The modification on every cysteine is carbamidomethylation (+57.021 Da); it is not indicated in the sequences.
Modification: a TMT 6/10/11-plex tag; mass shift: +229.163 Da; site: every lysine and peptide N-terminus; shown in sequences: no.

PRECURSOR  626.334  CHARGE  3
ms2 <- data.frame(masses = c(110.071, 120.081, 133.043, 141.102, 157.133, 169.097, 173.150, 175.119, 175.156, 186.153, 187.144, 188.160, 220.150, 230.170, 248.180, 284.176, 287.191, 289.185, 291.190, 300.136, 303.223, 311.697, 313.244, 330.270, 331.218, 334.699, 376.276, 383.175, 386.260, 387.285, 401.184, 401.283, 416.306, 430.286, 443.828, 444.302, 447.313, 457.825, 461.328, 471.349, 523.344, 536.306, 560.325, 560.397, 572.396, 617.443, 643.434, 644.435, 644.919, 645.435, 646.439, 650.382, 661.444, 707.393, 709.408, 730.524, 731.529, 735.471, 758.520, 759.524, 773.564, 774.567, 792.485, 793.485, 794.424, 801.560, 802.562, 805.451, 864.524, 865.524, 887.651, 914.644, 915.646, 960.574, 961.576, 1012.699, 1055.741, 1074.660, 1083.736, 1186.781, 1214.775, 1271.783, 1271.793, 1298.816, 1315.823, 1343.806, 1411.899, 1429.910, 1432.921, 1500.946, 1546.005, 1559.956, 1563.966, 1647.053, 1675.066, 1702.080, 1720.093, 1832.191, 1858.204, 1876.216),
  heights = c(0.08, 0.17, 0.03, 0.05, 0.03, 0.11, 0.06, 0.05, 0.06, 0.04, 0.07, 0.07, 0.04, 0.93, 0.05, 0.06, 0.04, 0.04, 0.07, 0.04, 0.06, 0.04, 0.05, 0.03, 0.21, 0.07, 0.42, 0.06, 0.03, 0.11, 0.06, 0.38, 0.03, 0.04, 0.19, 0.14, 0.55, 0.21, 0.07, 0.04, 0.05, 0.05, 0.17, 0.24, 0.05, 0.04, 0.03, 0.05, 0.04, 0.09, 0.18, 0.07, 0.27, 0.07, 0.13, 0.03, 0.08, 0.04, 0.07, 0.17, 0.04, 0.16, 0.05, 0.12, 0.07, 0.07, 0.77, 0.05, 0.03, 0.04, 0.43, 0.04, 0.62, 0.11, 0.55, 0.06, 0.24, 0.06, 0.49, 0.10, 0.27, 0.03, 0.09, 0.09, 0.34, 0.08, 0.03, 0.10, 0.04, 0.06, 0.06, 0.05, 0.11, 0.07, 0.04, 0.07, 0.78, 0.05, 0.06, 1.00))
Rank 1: TTQFSCTLGEKF
Posterior probability: 0.55
Could also be: none
Measured neutral mass: 1875.980 Da
Peak identities: y2 523.344, y4 709.408, b1 331.218, b3 560.325, b4 707.393, b5 794.424, a1 303.223, immonium F 120.081, immonium C(cam) 133.043, intact tag 230.170

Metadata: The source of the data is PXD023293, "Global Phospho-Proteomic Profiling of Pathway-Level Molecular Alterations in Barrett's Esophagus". Derived from Homo sapiens. Recorded for this sample: material: esophageal biopsy; multiplexed: Barrett's esophagus, paired adjacent normal and non-Barrett's control biopsies. The proteins underwent trypsin digestion. Spectra from Q Exactive HF-X. The software merged each recognised isotope cluster into one peak at charge 1.